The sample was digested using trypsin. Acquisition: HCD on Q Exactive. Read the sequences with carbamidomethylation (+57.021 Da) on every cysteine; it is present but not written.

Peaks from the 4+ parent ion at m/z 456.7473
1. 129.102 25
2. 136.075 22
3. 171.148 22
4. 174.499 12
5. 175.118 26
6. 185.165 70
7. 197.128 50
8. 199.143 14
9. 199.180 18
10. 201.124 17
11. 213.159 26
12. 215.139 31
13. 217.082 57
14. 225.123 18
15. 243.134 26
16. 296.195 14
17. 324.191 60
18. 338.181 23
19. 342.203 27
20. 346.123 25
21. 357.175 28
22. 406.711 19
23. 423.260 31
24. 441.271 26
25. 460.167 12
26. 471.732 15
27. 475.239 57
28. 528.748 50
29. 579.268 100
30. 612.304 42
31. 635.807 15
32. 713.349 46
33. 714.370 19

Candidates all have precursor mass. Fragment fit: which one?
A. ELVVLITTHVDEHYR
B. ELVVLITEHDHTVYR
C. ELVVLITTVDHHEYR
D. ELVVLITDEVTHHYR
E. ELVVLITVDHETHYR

Option: D; peptide: ELVVLITDEVTHHYR. Counting the matched b and y ions gives 9 for A, 8 for B, 8 for C, 13 for D and 9 for E.

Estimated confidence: very high, 99%
Fragment annotation: {"y1 +R": 175.118, "y2 +Y": 338.181, "y3 +H": 475.239, "y4 +H": 612.304, "y5 +T": 713.349, "y5²⁺": 357.175, "y6²⁺ +V": 406.711, "y8²⁺ +DE": 528.748, "y9²⁺ +T": 579.268, "y10²⁺ +I": 635.807, "b2 +EL": 243.134, "b3 +V": 342.203, "b4 +V": 441.271, "b2-H2O": 225.123, "b3-H2O": 324.191, "b4-H2O": 423.260, "a2": 215.139, "VV-CO internal": 171.148, "LV-CO internal": 185.165, "VV internal": 199.143, "VT internal": 201.124, "LV internal": 213.159, "TD internal": 217.082, "TDE internal": 346.123, "Y immonium": 136.075}